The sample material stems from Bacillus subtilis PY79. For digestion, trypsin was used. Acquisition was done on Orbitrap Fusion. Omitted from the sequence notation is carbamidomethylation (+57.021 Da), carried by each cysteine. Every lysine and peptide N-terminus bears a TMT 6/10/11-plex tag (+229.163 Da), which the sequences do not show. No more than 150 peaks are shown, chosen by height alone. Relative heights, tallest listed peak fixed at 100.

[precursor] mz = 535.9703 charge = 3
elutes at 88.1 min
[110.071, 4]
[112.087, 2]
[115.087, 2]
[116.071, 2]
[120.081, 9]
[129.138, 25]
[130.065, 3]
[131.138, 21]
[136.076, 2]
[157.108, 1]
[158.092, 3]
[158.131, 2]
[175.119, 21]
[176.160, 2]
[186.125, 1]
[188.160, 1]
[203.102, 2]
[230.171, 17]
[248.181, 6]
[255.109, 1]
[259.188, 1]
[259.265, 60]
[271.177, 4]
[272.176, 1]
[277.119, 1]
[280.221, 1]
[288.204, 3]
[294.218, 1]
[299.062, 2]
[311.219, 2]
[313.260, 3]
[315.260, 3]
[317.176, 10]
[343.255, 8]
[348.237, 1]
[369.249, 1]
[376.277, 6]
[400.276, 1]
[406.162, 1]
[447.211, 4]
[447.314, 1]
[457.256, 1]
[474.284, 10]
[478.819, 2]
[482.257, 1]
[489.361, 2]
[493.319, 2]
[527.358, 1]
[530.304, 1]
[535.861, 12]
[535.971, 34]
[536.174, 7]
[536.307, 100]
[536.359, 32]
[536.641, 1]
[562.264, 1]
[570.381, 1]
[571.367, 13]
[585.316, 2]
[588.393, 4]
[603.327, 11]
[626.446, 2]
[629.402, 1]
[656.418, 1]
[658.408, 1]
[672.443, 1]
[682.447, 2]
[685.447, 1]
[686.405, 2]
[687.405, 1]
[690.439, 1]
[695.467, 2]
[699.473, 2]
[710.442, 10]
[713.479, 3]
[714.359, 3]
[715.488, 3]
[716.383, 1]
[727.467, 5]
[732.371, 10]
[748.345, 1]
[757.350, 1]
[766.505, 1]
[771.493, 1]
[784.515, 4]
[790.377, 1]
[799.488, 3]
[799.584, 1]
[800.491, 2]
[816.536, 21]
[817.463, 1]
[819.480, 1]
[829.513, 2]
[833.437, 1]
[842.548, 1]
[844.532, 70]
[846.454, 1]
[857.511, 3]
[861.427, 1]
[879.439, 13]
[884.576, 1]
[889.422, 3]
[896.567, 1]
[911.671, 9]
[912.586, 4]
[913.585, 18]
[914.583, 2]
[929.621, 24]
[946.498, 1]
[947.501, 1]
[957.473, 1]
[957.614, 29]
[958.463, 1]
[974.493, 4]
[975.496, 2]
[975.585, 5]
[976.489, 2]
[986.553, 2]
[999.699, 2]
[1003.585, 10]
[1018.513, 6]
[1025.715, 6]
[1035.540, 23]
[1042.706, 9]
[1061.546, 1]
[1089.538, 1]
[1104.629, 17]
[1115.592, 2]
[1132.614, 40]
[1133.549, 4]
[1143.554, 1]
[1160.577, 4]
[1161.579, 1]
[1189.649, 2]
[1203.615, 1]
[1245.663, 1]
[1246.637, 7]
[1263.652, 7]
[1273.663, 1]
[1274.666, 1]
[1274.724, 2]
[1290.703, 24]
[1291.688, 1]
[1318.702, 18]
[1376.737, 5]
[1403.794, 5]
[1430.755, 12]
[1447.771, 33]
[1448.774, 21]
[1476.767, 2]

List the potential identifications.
{"ILDRFEEWIR": "99%"}

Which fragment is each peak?
112.087 (Imm-R-NH3); 120.081 (Imm-F); 129.138 (reporter ion); 131.138 (reporter ion); 157.108 (y1-H2O); 158.092 (y1-NH3); 175.119 (y1); 230.171 (tag ion); 271.177 (y2-NH3); 288.204 (y2); 315.260 (a1); 343.255 (b1); 406.162 (int(FEE)); 457.256 (y3-NH3); 474.284 (y3); 535.971 (p^3); 562.264 (int(RFEE)); 571.367 (b3); 585.316 (y4-H2O); 603.327 (y4); 699.473 (a4); 710.442 (b4-NH3); 714.359 (y5-H2O); 727.467 (b4); 732.371 (y5); 857.511 (b5-NH3); 861.427 (y6-H2O); 879.439 (y6); 975.585 (a6); 986.553 (b6-NH3); 1003.585 (b6); 1018.513 (y7-NH3); 1035.540 (y7); 1104.629 (a7); 1115.592 (b7-NH3); 1132.614 (b7); 1133.549 (y8-NH3); 1263.652 (y9); 1290.703 (a8); 1318.702 (b8)

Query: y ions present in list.
y1, y2, y3, y4, y5, y6, y7 and y9.